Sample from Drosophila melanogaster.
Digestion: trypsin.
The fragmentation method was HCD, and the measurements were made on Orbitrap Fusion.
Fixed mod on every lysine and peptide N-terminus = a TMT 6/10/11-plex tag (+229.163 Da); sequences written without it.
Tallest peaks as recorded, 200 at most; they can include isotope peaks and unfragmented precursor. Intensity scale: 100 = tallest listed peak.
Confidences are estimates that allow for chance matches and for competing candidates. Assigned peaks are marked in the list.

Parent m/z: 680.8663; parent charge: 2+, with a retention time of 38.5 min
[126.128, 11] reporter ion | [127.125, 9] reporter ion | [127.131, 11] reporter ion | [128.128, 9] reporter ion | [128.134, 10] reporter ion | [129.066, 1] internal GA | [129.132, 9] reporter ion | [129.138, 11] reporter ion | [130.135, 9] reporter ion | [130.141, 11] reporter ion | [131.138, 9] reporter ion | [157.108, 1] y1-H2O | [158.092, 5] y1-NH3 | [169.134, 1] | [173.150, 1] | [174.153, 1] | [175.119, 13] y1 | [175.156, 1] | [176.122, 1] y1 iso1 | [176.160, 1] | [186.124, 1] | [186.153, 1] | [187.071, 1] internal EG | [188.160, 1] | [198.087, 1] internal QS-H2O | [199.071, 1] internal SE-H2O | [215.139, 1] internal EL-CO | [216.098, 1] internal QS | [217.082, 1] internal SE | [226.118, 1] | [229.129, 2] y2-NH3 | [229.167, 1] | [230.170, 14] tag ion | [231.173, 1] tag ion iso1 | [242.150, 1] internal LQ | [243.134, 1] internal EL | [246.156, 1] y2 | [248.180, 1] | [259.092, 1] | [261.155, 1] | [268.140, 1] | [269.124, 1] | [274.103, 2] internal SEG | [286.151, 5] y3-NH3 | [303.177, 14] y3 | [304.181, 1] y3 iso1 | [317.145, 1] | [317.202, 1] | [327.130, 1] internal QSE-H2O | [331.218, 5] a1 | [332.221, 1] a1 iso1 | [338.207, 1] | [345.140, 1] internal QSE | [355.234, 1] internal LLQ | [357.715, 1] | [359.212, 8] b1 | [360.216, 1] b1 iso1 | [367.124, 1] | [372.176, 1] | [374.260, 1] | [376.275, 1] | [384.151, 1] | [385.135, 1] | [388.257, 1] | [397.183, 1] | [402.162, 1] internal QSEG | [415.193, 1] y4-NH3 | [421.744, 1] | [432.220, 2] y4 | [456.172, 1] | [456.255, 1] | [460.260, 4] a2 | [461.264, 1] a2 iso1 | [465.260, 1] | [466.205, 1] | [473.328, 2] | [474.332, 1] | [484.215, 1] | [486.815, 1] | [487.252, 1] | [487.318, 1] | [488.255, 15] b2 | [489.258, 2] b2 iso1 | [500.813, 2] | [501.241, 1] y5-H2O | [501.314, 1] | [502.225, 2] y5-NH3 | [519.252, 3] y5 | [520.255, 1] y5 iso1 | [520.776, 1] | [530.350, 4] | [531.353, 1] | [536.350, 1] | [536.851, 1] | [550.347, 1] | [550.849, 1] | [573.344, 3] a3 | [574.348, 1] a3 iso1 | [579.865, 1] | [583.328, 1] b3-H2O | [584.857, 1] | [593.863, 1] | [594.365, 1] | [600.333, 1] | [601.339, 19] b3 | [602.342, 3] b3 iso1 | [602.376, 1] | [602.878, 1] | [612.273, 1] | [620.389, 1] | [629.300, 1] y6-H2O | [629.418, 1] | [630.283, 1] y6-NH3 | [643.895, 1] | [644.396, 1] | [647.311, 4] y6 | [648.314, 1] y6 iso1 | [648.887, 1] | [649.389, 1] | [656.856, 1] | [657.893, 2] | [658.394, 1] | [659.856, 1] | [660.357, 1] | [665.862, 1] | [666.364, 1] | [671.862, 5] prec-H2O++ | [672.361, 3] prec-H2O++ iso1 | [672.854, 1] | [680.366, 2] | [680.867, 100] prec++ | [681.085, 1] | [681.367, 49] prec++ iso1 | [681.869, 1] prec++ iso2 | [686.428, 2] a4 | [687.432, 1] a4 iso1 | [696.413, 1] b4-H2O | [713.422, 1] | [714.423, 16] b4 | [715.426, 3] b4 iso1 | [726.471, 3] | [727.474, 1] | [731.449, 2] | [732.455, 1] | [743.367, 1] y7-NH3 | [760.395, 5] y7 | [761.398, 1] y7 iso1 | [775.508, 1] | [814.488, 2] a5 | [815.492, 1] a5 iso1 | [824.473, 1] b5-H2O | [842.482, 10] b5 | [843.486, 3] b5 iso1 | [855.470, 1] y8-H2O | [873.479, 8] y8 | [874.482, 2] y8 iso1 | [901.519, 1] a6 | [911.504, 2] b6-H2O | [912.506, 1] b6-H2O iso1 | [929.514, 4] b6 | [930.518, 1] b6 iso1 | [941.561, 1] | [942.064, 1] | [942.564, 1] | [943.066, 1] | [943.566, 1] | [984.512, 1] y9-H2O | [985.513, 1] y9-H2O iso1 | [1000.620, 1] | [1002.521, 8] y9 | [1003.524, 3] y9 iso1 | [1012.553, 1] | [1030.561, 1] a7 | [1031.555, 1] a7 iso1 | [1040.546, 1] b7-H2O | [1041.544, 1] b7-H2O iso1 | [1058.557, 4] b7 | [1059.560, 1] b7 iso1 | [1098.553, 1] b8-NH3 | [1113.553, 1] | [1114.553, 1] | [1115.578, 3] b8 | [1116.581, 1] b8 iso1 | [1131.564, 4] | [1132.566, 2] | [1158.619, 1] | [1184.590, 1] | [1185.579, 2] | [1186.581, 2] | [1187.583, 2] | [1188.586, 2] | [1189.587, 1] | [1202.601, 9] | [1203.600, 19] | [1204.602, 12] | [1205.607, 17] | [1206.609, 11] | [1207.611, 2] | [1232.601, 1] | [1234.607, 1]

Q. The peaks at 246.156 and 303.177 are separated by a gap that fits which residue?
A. Difference 57.021, in line with glycine (G) (residue mass 57.021).

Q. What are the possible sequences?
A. {"EELLQSEGAR": "confident, 99%"}

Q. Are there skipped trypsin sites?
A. Zero.

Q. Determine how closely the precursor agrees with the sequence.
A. We calculate m/z 680.8671, so the error is -1.2 ppm.

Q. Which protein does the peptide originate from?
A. Protein hook (hook, Q24185), residues 263 to 272.